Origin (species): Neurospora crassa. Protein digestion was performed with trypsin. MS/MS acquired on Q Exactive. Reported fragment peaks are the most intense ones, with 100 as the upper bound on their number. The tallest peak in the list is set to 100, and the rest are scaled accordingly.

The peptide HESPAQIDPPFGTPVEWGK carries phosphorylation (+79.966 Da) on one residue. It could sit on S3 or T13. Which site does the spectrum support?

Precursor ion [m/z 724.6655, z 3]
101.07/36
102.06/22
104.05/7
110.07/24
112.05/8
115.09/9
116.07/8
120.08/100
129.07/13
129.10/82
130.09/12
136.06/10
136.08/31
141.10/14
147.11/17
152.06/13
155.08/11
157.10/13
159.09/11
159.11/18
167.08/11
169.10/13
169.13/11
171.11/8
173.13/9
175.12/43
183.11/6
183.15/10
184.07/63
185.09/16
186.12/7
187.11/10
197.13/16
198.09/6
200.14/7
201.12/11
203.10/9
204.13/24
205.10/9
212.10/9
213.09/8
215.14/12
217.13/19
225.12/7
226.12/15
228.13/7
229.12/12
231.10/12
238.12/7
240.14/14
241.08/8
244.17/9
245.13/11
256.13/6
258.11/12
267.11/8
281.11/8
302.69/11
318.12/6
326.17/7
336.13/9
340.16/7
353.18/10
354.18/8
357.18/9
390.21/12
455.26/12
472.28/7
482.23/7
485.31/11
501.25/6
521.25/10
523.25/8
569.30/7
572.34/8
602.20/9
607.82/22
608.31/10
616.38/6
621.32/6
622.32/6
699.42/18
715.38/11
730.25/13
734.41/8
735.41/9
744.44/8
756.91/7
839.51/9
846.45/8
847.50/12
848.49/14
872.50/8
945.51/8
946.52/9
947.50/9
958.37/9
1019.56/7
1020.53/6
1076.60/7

Checked against b5 at 602.20, y11²⁺ at 607.82 and b6 at 730.25: S3 fits, no fit for T13. The modification is on S3: HES[Phospho]PAQIDPPFGTPVEWGK.

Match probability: 0.99
Annotation: y1 147.11; y2 204.13; y3 390.21; y6 715.38; y11²⁺ 607.82; b2 267.11; b5 602.20; b6 730.25; b8 958.37; y1-H2O 129.10; y1-NH3 130.09; y2-H2O 186.12; y2-NH3 187.11; y4-H2O 501.25; b3-H3PO4 336.13; internal GTP-H2O 238.12; internal GTP 256.13; internal IDP 326.17; internal QID 357.18; internal PAQIDP 622.32; Q immonium 101.07; E immonium 102.06; H immonium 110.07; F immonium 120.08; W immonium 159.09